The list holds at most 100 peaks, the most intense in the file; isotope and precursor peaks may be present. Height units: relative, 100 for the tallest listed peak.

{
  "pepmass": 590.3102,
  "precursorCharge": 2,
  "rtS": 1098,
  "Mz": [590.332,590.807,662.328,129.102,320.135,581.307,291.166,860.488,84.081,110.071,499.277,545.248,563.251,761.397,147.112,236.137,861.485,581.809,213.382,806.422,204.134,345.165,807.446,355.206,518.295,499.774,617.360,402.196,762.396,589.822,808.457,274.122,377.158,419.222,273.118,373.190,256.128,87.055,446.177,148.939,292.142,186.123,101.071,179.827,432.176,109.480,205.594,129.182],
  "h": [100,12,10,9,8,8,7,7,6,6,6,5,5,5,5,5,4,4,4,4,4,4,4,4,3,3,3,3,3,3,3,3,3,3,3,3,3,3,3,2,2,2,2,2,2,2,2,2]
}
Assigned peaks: 84.081: imm(K-NH3) | 101.071: imm(Q) | 110.071: imm(H) | 129.102: y1-H2O | 147.112: y1 | 186.123: y2-H2O | 204.134: y2 | 273.118: int QSG | 291.166: y3 | 292.142: a3 | 320.135: b3 | 377.158: b4 | 402.196: y4-NH3 | 419.222: y4 | 446.177: b5-H2O | 499.277: y10++ | 499.774: y10++ iso1 | 518.295: y5 | 545.248: b6-H2O | 563.251: b6 | 581.307: precursor-H2O++ | 581.809: precursor-H2O++ iso1 | 617.360: y6 | 662.328: b7 | 761.397: b8 | 762.396: b8 iso1 | 860.488: y9 | 861.485: y9 iso1
Candidates, best first:
- [Gln->pyro-Glu]-QAHGSVVVQSGK (0.99)
Molecular formula: C50H82N16O17
Mass error: +1.2 ppm
Intensity explained: 45%
Observed mass: 1178.606 Da
Residues the ladder does not order: Q1-A2, S5-V6

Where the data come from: The sample is from Maribacter sp. MAR_2009_72. Recorded for this sample: strain: MAR_2009_72 (DSM 29384); material: cells; medium: HaHa_100V with 0.3 g/L casamino acids; treatment: galactose; dose: 2 g/L; time: harvest at OD600 0.25. Enzymatic digestion was performed using trypsin. Peptides were fragmented with HCD and the spectra were recorded on Q Exactive HF.